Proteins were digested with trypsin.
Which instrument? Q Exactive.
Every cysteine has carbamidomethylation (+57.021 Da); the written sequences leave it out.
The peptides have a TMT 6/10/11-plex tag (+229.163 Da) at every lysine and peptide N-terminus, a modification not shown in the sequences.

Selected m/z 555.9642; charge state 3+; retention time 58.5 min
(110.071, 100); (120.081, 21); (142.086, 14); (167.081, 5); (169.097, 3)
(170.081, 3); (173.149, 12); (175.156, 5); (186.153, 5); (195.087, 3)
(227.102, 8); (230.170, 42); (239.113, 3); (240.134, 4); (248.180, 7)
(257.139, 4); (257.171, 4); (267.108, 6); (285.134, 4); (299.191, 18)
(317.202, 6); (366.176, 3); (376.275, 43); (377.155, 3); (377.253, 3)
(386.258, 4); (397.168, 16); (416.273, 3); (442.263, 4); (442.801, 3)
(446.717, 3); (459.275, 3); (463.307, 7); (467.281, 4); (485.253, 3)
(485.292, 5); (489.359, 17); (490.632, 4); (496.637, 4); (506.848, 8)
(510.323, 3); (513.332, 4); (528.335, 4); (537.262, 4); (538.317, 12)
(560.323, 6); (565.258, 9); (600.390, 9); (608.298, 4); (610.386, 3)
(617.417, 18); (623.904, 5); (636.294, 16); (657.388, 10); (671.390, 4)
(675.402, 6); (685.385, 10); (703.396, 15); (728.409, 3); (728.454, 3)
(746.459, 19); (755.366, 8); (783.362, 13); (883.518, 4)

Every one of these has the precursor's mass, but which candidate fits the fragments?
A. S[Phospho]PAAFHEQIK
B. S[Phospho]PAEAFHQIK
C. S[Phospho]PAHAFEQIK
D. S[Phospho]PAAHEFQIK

Option A, S[Phospho]PAAFHEQIK. Matched b and y ions per candidate: 10 for A, 5 for B, 6 for C and 6 for D.

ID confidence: confident
Peak labels:
| m/z | ion |
|---|---|
| 110.071 | imm(H) |
| 120.081 | imm(F) |
| 169.097 | internal PA |
| 230.170 | tag ion |
| 239.113 | internal HE-CO |
| 240.134 | internal PAA |
| 257.139 | internal FH-CO |
| 267.108 | internal HE |
| 285.134 | internal FH |
| 376.275 | y1 |
| 397.168 | b1 |
| 442.263 | y5++ |
| 467.281 | b3-H3PO4 |
| 489.359 | y2 |
| 537.262 | a3 |
| 538.317 | b4-H3PO4 |
| 565.258 | b3 |
| 600.390 | y3-NH3 |
| 608.298 | a4 |
| 617.417 | y3 |
| 636.294 | b4 |
| 685.385 | b5-H3PO4 |
| 728.454 | y4-H2O |
| 746.459 | y4 |
| 755.366 | a5 |
| 783.362 | b5 |
| 883.518 | y5 |